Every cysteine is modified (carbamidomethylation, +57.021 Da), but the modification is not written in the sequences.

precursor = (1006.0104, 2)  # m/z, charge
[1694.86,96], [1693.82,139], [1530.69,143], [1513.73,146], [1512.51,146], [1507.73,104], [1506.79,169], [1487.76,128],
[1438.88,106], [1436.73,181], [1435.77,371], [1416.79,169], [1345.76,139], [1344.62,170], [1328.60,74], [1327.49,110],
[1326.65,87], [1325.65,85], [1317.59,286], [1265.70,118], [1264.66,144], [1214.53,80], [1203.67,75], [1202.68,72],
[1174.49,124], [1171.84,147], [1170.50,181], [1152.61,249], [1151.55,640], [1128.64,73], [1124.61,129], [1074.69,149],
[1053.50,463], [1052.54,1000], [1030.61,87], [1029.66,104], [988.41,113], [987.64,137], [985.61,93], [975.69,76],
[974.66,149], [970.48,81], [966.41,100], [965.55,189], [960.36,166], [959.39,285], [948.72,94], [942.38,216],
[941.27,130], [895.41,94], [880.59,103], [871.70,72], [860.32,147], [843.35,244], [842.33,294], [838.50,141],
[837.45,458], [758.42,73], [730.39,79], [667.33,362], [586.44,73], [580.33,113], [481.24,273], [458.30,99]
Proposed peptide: EFDLAGNIVSQGLSVYGNK - confident, 99%
Mods: none
Calculated mass: 2010.0058 Da
Error: +0.2 ppm
Backbone bonds with an ion: 11 of 18
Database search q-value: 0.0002
Species: Ceratopteris richardii
Order taken from the database: E1-L4, G6-N7, G12-L13, G17-K19
Marked peaks: {"y4": 481.24, "y5": 580.33, "y6": 667.33, "b7-NH3": 730.39, "y8": 837.45, "y8 isotope": 838.50, "b8-H2O": 842.33, "b8": 860.32, "b9-NH3": 942.38, "b9": 959.39, "b9 isotope": 960.36, "y9": 965.55, "y9 isotope": 966.41, "y10": 1052.54, "y10 isotope": 1053.50, "y11": 1151.55, "y11 isotope": 1152.61, "b11": 1174.49, "a12": 1203.67, "b12-NH3": 1214.53, "y12": 1264.66, "y12 isotope": 1265.70, "b13-H2O": 1326.65, "b13": 1344.62, "b13 isotope": 1345.76, "y14": 1435.77, "y14 isotope": 1436.73, "y15": 1506.79, "y15 isotope": 1507.73, "b15": 1530.69, "b16": 1693.82, "b16 isotope": 1694.86}

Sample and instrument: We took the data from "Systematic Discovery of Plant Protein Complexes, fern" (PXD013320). The specimen is from Ceratopteris richardii. Sample details: run type: fraction series; material: frond extract; extract: native extract, size exclusion chromatography. Proteins were proteolysed with trypsin. MS used: Orbitrap Fusion. Fragments were measured at unit resolution, so match them within 0.5 m/z.